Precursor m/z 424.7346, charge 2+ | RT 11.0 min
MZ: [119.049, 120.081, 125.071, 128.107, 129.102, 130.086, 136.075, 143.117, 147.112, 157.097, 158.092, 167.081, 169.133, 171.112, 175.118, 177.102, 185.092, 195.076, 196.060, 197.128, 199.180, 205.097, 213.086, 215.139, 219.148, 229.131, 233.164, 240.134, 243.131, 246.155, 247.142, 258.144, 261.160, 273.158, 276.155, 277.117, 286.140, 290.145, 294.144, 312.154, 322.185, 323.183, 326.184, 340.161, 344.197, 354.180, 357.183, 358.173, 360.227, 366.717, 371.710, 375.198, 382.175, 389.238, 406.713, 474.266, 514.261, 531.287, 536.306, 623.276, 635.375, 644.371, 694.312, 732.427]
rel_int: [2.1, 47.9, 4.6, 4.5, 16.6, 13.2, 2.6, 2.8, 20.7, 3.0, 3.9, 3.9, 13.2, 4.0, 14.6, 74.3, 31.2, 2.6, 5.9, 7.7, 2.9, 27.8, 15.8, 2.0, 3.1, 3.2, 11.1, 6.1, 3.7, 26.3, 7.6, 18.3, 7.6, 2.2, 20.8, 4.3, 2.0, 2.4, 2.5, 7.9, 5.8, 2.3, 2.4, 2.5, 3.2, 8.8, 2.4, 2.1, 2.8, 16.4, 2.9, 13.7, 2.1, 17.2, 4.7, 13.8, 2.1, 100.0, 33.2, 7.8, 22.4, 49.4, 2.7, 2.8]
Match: GFLGVEAR, probability 99%
Modified residues: none
Molecular formula: C38H61N11O11
Calculated mass: 847.4552 Da
Error: -0.7 ppm
Explained intensity: 55%
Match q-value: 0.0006
Precursor neutral mass: 847.455 Da
Stretches of unproven order: G1-F2
Marked peaks:
120.081 immonium F
129.102 int. GV-CO
143.117 int. LG-CO
157.097 int. GV
158.092 y1-NH3
171.112 int. LG
175.118 y1
177.102 a2
205.097 b2
229.131 y2-NH3
233.164 int. FL-CO
246.155 y2
261.160 int. FL
286.140 int. GVE
357.183 y3-H2O
358.173 y3-NH3
375.198 b4
474.266 b5
514.261 y5-NH3
531.287 y5
644.371 y6

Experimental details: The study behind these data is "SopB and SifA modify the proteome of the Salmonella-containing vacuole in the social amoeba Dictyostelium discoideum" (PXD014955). The study's record names Dictyostelium discoideum and Salmonella enterica subsp. enterica serovar Typhimurium str. 14028S. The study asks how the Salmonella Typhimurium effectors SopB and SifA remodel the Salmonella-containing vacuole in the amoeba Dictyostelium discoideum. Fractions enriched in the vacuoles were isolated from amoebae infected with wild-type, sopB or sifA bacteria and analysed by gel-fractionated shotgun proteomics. Sample conditions: fraction: gel slice 1. The digesting enzyme was trypsin. Fragment spectra were generated by HCD and measured on Q Exactive.